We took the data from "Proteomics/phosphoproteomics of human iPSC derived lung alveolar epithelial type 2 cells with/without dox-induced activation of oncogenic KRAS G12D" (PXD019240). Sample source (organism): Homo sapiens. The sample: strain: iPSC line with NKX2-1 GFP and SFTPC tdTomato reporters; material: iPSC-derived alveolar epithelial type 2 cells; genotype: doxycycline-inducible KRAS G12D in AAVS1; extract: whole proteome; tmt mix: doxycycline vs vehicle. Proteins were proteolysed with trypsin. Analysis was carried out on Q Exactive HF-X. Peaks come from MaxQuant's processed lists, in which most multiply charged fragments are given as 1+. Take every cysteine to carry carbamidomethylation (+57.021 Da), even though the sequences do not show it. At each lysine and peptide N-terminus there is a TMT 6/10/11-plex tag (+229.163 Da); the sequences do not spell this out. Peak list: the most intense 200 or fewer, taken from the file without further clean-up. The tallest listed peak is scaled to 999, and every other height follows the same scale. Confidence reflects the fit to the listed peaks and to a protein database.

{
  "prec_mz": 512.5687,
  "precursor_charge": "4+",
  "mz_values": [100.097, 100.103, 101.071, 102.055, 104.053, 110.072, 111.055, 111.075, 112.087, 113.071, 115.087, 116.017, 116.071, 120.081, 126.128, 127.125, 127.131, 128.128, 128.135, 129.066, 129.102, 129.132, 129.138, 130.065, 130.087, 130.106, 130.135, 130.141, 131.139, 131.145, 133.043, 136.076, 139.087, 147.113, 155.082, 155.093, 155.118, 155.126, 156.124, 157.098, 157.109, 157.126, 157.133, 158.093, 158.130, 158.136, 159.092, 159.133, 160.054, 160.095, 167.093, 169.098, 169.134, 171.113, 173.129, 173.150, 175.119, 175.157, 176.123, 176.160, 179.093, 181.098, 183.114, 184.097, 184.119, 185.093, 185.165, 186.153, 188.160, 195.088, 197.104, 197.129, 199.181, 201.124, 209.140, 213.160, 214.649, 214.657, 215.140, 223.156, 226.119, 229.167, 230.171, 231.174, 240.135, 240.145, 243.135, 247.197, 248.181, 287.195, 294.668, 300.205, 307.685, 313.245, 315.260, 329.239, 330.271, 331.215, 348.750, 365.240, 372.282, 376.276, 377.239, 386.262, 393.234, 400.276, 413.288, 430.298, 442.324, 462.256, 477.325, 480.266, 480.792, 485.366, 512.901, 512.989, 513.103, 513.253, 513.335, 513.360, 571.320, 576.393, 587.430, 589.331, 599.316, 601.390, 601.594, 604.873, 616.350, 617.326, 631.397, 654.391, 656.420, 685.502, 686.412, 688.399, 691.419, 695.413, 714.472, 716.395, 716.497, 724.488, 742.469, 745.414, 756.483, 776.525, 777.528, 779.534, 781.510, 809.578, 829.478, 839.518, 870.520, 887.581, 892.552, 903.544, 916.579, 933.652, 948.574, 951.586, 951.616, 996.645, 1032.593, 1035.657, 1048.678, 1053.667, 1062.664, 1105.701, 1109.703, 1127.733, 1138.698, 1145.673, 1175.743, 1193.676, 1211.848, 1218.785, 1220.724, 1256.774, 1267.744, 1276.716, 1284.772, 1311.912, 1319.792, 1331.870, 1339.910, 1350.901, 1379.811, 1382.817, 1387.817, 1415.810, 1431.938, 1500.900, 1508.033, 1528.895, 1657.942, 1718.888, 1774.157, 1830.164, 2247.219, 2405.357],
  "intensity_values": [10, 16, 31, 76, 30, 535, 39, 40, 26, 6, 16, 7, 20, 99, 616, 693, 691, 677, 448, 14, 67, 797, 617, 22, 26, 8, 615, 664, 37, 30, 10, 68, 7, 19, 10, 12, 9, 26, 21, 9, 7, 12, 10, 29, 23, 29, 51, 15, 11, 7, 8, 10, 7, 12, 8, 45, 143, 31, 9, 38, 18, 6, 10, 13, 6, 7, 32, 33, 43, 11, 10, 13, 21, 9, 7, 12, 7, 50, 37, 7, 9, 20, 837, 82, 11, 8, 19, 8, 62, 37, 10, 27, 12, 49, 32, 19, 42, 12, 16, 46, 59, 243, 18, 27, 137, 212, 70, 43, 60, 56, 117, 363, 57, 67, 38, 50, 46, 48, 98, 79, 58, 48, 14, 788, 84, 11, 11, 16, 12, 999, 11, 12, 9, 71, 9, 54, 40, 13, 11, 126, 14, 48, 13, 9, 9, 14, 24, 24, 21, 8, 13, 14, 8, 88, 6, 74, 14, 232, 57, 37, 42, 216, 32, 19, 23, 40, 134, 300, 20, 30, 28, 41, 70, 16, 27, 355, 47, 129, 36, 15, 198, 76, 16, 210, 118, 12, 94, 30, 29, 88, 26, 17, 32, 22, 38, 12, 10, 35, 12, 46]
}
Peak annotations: 617.326 b3, 230.171 cleaved tag, 129.132 tag reporter, 589.331 a3, 127.125 tag reporter, 127.131 tag reporter, 128.128 tag reporter, 130.141 tag reporter, 129.138 tag reporter, 126.128 tag reporter, 130.135 tag reporter, 110.072 imm(H), 128.135 tag reporter, 480.266 b2, 1218.785 y7, 1105.701 y6, 376.276 y1, 933.652 y4, 1331.870 y8, 393.234 b1, 716.395 b4, 477.325 y2, 599.316 b3-H2O, 231.174 cleaved tag isotope, 136.076 imm(Y), 462.256 b2-H2O, 688.399 a4, 576.393 y3, 365.240 a1, 111.075 imm(H) isotope, 131.139 tag reporter, 185.165 internal-VI-CO, 131.145 tag reporter, 1048.678 y5, 829.478 b5, 213.160 internal-VI, 171.113 internal-LG, 183.114 internal-VT-H2O, 201.124 internal-VT, 173.129 internal-VT-CO
Proposed sequence: YSHVILGDKVTK
Probability correct: 0.99
Share of listed intensity explained: 68%
Bond coverage: 11 of 11
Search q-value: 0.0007
Protein: MAX gene-associated protein (MGA, Q8IWI9)
Organism: Homo sapiens
Measured neutral mass: 2046.246 Da
Residues the ladder does not order: none